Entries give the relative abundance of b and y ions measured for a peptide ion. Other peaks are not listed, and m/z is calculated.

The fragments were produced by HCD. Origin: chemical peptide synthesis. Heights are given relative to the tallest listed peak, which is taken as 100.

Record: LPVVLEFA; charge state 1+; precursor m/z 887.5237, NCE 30
<pre>
211.144|30 b2
237.123|12 y2
310.213|61 b3
366.166|3 y3
409.281|100 b4
479.250|1 y4
522.365|28 b5
578.318|3 y5
651.408|35 b6
774.440|3 y7
798.476|6 b7
</pre>

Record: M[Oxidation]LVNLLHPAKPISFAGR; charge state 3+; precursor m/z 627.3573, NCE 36
<pre>
175.119|4 y1
261.127|21 b2
303.178|3 y3
360.195|16 b3
374.211|5 y7(2+)
419.236|1 b7(2+)
438.259|4 y8(2+)
474.238|2 b4
522.303|13 y10(2+)
537.278|19 y5
587.322|6 b5
590.833|13 y11(2+)
647.375|2 y12(2+)
650.362|7 y6
700.406|4 b6
703.917|2 y13(2+)
747.415|68 y7
760.938|14 y14(2+)
810.473|16 y15(2+)
837.465|2 b7
867.015|3 y16(2+)
875.510|11 y8
946.547|11 y9
1043.600|100 y10
1180.659|12 y11
1293.743|3 y12
</pre>

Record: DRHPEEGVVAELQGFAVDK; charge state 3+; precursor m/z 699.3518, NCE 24
<pre>
147.113|9 y1
262.140|21 y2
272.135|3 b2
318.148|3 b5(2+)
361.208|10 y3
382.670|6 b6(2+)
382.701|5 y7(2+)
409.194|9 b3
411.180|35 b7(2+)
432.245|14 y4
439.243|9 y8(2+)
460.715|81 b8(2+)
503.764|1 y9(2+)
506.247|1 b4
510.249|89 b9(2+)
539.282|6 y10(2+)
545.767|53 b10(2+)
579.314|10 y5
588.817|11 y11(2+)
610.289|100 b11(2+)
635.290|4 b5
636.335|54 y6
638.351|3 y12(2+)
666.831|29 b12(2+)
730.860|27 b13(2+)
759.371|13 b14(2+)
764.332|2 b6
764.394|49 y7
821.354|13 b7
832.905|8 b15(2+)
844.430|6 y16(2+)
868.424|13 b16(2+)
877.478|39 y8
912.960|2 y17(2+)
917.958|9 b17(2+)
920.422|43 b8
975.471|4 b18(2+)
1006.520|37 y9
1019.490|20 b9
1077.557|54 y10
1090.528|7 b10
1176.626|24 y11
1219.570|9 b11
1332.654|4 b12
</pre>

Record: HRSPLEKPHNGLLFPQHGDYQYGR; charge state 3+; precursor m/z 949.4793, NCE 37
<pre>
175.119|13 y1
294.167|26 b2
381.199|11 b3
395.204|7 y3
498.220|20 y8(2+)
541.796|16 b9(2+)
591.336|11 b5
598.818|6 b10(2+)
610.776|12 y10(2+)
627.329|10 b11(2+)
683.871|24 b12(2+)
686.326|62 y5
720.379|45 b6
740.413|15 b13(2+)
801.353|5 y6
813.947|12 b14(2+)
825.905|4 y14(2+)
848.474|44 b7
858.374|38 y7
995.433|29 y8
1064.030|5 y18(2+)
1123.492|6 y9
1220.544|100 y10
1233.619|5 y21(2+)
1367.613|23 y11
1480.697|17 y12
1626.886|8 b14
1650.802|7 y14
</pre>

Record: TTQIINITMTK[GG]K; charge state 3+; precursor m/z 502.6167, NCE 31
<pre>
147.113|8 y1
203.103|20 b2
311.173|6 y4(2+)
331.161|23 b3
361.697|4 y5(2+)
389.251|22 y2
418.239|2 y6(2+)
444.245|39 b4
490.298|55 y3
531.802|1 y8(2+)
557.329|17 b5
621.339|79 y4
671.372|26 b6
722.387|100 y5
784.456|11 b7
835.471|14 y6
949.514|16 y7
1062.598|8 y8
</pre>

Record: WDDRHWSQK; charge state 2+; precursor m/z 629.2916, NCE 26
<pre>
147.113|18 y1
275.171|7 y2
362.203|21 y3
421.225|8 y6(2+)
478.738|100 y7(2+)
492.210|5 b7(2+)
548.283|16 y4
556.239|36 b8(2+)
710.300|9 b5
896.380|30 b6
983.412|16 b7
1111.470|17 b8
</pre>

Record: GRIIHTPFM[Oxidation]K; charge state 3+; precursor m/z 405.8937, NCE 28
<pre>
147.113|21 y1
214.130|7 b2
269.638|26 y4(2+)
289.182|100 b5(2+)
294.148|23 y2
320.162|6 y5(2+)
327.214|14 b3
339.706|53 b6(2+)
388.232|5 b7(2+)
388.692|3 y6(2+)
440.298|77 b4
441.217|17 y3
461.767|20 b8(2+)
535.284|18 b9(2+)
538.269|81 y4
577.357|51 b5
639.317|14 y5
678.405|16 b6
</pre>

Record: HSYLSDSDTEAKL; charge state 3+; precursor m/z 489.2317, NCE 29
<pre>
132.102|16 y1
225.098|11 b2
260.197|44 y2
281.166|41 y5(2+)
331.234|77 y3
352.156|13 b6(2+)
388.162|68 b3
453.185|15 b8(2+)
460.277|69 y4
483.225|42 y9(2+)
501.246|43 b4
503.709|10 b9(2+)
561.324|100 y5
588.278|13 b5
676.351|34 y6
703.305|47 b6
790.337|36 b7
905.364|68 b8
</pre>

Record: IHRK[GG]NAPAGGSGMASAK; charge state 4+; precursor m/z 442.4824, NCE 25
<pre>
147.113|11 y1
188.613|8 y4(2+)
218.150|11 y2
251.150|7 b2
254.133|9 y5(2+)
278.828|1 b6(3+)
282.644|4 y6(2+)
305.182|30 y3
311.179|2 b7(3+)
326.160|11 y7(2+)
334.858|2 b8(3+)
353.865|2 b9(3+)
354.671|1 y8(2+)
376.219|100 y4
401.883|2 b11(3+)
407.251|1 b3
417.738|17 b6(2+)
466.265|3 b7(2+)
501.783|22 b8(2+)
507.260|29 y5
530.294|25 b9(2+)
558.805|60 b10(2+)
564.281|53 y6
602.321|20 b11(2+)
630.831|81 b12(2+)
651.313|11 y7
696.352|15 b13(2+)
708.334|3 y8
765.356|3 y9
834.469|6 b6
</pre>

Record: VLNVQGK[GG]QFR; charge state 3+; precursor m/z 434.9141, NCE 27
<pre>
175.119|15 y1
213.160|30 b2
322.187|21 y2
327.203|27 b3
346.696|8 y4(2+)
375.206|8 y5(2+)
439.236|14 y6(2+)
450.246|36 y3
488.770|42 y7(2+)
545.791|45 y8(2+)
602.333|26 y9(2+)
692.384|11 y4
749.405|100 y5
877.464|86 y6
976.532|14 y7
</pre>

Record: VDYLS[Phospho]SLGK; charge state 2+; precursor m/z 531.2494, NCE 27
<pre>
147.113|25 y1
204.134|8 y2
215.103|81 b2
317.218|7 y3
378.166|44 b3
424.202|13 y7(2+)
571.249|38 y5
684.333|55 y6
847.396|100 y7
962.423|72 y8
</pre>

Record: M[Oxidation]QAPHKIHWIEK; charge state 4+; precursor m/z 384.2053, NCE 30
<pre>
147.113|92 y1
276.101|7 b2
276.155|66 y2
288.163|22 y4(2+)
347.138|10 b3
356.692|36 y5(2+)
364.210|29 y8(3+)
389.239|75 y3
396.561|100 y9(3+)
411.718|16 b7(2+)
413.235|23 y6(2+)
420.240|22 y10(3+)
477.282|67 y7(2+)
545.811|64 y8(2+)
575.319|73 y4
594.338|26 y9(2+)
712.378|34 y5
825.462|25 y6
953.557|12 y7
</pre>

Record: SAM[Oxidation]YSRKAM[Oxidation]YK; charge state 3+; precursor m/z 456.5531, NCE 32
<pre>
147.113|25 y1
159.076|56 b2
306.112|8 b3
310.176|33 y2
450.242|21 y7(2+)
457.212|10 y3
528.249|8 y4
531.774|100 y8(2+)
605.291|92 y9(2+)
640.810|29 y10(2+)
656.344|4 y5
899.477|6 y7
1062.540|4 y8
</pre>

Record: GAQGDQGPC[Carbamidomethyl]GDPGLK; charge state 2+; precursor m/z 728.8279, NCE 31
<pre>
129.066|8 b2
147.113|6 y1
257.124|7 b3
260.197|3 y2
314.146|5 b4
317.218|4 y3
414.271|100 y4
422.205|2 y8(2+)
429.173|7 b5
529.298|2 y5
557.231|2 b6
586.320|10 y6
614.253|4 b7
664.799|3 y13(2+)
746.350|4 y7
843.403|23 y8
900.424|44 y9
1028.483|7 y10
1043.385|4 b11
1143.510|7 y11
1200.531|20 y12
</pre>